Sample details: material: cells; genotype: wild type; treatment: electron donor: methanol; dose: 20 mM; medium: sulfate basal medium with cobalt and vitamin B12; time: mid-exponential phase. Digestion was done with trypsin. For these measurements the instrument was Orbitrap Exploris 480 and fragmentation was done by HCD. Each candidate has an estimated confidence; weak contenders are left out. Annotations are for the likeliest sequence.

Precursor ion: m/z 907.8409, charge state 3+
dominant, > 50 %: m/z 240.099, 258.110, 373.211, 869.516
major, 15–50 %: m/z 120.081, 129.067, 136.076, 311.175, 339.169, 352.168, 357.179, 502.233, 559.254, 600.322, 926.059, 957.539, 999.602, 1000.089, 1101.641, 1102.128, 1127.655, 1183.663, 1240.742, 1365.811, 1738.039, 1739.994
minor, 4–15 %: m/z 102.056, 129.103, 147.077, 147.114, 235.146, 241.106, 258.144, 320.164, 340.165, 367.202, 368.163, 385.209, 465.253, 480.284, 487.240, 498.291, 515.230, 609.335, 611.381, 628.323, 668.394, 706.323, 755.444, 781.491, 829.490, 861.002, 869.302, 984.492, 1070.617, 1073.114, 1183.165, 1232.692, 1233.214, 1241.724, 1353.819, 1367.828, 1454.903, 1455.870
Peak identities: 147.114 (y1+), 373.211 (y3+), 829.490 (y7+), 957.539 (y9+), 1070.617 (y10+), 1127.655 (y11+), 1240.742 (y12+), 1353.819 (y13+), 1738.039 (y17+), 869.516 (y17++), 926.059 (y18++), 999.602 (y19++), 1073.114 (y20++), 1101.641 (y21++), 1183.165 (y22++), 1232.692 (y23++), 258.110 (b2+), 357.179 (b3+), 984.492 (b8+), 129.103 (y1-H2O+), 258.144 (y2-H2O+), 668.394 (y13-H2O++), 861.002 (y17-NH3++), 240.099 (b2-H2O+), 339.169 (b3-H2O+), 502.233 (b4-H2O+), 559.254 (b5-H2O+), 706.323 (b6-H2O+), 102.056 (a1+), 129.067 (internal GA), 320.164 (internal VYG), 352.168 (internal GFF), 368.163 (internal YGF), 385.209 (internal PSVT), 465.253 (internal GFFI), 515.230 (internal YGFF), 611.381 (internal PSVTLI), 120.081 (immonium F), 136.076 (immonium Y), 1183.663 (y22++ M+1)
Best candidate: EQVYGFFIPSVTLIGIGASKQIPEK
ID confidence: 99%
Close rivals: none
Mods: none | Formula: C128H201N29O36 | Theoretical neutral mass: 2720.4789 Da | Precursor error: +8.1 ppm | Matched intensity: 76% | Protein match: L-threonine dehydrogenase (C3Y92_00550, A0A4P6HFU0) | Position in protein: 5-29 | Observed mass: 2720.501 Da | Residues the ladder does not order: E1-Q2, P9-T12, G17-A18, S19-I22, P23-E24